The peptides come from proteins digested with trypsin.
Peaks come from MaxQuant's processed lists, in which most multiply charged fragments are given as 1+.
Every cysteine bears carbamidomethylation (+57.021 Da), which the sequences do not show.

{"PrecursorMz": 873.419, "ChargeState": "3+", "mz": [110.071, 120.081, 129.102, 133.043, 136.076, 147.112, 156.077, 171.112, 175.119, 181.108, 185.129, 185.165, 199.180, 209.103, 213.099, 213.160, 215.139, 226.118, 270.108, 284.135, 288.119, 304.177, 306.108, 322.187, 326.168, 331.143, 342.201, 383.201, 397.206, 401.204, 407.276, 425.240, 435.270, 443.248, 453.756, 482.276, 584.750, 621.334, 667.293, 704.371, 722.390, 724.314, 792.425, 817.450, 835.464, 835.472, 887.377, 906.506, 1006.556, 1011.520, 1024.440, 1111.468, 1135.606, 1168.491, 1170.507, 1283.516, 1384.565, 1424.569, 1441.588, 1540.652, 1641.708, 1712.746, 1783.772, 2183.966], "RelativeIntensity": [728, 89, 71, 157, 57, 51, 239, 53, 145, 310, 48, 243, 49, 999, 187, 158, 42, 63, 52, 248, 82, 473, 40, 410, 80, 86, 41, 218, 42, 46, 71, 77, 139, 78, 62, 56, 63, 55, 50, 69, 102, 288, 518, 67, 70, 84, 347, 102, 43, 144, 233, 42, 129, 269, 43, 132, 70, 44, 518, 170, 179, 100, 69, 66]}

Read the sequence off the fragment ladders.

With a charge of 3+, the precursor at m/z 873.419 amounts to 2617.235 Da as a neutral molecule.

y-ion ladder, read starting at the C-terminus, from H2O plus a proton (19.018):
y1 175.119: +156.101 = R
y? 667.293: +492.174 = an unread stretch
y? 724.314: +57.021 = G
y? 887.377: +163.063 = Y
y? 1024.440: +137.063 = H
y? 1111.468: +87.028 = S
y? 1168.491: +57.023 = G
y? 1283.516: +115.025 = D
y? 1384.565: +101.049 = T
y? 1441.588: +57.023 = G
y? 1540.652: +99.064 = V
y? 1641.708: +101.056 = T
y? 1712.746: +71.038 = A
y? 1783.772: +71.026 = A
y? 2183.966: +400.194 = an unread stretch
Delta mass, final y ion to intact peptide (MH+): 434.28 = an unread stretch

b ions: N-terminus first, starting mass one proton (1.007):
b2 209.103: +208.096 = possibly A + H
b3 322.187: +113.084 = L/I
b4 435.270: +113.083 = L/I
b? 621.334: +186.064 = possibly W, or A + D, or E + G
b? 722.390: +101.056 = T
b? 835.464: +113.074 = L/I
b? 906.506: +71.042 = A

Combined: <gap 208.096>LL<gap 186.064>TLAATVGTDGSHYG<gap 492.174>R. These steps give only the mass of each gap. L stands for leucine or isoleucine, which have the same mass.

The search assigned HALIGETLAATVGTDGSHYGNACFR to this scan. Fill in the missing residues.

Gap 208.096 -> HA (208.096)
Gap 186.064 -> GE (186.064)
Gap 492.174 -> NAC(cam)F (492.179)
Peptide mass: 2617.234 Da (calculated).

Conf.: highly likely
Interpreted peaks: 175.119 -> y1 +R, 667.293 -> y5, 724.314 -> y6 +G, 887.377 -> y7 +Y, 1024.440 -> y8 +H, 1111.468 -> y9 +S, 1168.491 -> y10 +G, 584.750 -> y10^2+, 1283.516 -> y11 +D, 1384.565 -> y12 +T, 1441.588 -> y13 +G, 1540.652 -> y14 +V, 1641.708 -> y15 +T, 1712.746 -> y16 +A, 1783.772 -> y17 +A, 2183.966 -> y21, 209.103 -> b2 +HA, 322.187 -> b3 +L, 435.270 -> b4 +I, 621.334 -> b6 +GE, 722.390 -> b7 +T, 835.464 -> b8 +L, 906.506 -> b9 +A, 453.756 -> b9^2+, 1424.569 -> y13-17, 304.177 -> b3-18, 704.371 -> b7-18, 817.450 -> b8-18, 181.108 -> a2, 407.276 -> a4, 171.112 -> internal IG, 185.129 -> internal AL, 215.139 -> internal TL, 270.108 -> internal GET-18, 288.119 -> internal GET, 401.204 -> internal IGET, 110.071 -> imm(H), 120.081 -> imm(F), 133.043 -> imm(C(cam)), 136.076 -> imm(Y)